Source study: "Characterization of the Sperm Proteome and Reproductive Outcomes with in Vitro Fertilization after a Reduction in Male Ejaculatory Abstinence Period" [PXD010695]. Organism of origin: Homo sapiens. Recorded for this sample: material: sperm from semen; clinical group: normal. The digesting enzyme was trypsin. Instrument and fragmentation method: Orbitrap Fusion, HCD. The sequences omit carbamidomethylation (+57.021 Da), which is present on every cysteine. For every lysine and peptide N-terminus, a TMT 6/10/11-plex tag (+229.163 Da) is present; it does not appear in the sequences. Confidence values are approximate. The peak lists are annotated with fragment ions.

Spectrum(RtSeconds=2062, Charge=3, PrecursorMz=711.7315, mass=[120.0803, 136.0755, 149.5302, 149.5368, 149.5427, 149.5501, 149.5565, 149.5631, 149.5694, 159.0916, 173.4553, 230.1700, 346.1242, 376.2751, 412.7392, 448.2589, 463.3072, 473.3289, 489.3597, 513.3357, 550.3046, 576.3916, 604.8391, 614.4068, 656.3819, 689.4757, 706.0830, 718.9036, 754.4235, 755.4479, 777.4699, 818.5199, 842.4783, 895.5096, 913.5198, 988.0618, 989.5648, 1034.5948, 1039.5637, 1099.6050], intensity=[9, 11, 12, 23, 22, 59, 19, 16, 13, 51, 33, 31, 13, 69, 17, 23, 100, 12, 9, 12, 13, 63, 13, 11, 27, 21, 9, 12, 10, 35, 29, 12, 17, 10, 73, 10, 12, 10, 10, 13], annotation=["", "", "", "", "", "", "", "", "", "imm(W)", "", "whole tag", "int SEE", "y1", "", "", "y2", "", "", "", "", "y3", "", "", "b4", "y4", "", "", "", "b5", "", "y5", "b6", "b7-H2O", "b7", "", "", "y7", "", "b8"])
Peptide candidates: {"ESPLVSAWSEELISK": "very strong"}
PTMs: only the fixed ones
Calculated mass: 2132.1771 Da
Share of listed intensity explained: 57%
Backbone bonds with an ion: 10 of 14
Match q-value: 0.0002
Source protein: GDH/6PGL endoplasmic bifunctional protein (H6PD, O95479)
Residues: 552-566
Neutral mass: 2132.173 Da
Residues whose order the peaks leave open: E1-L4, S9-E10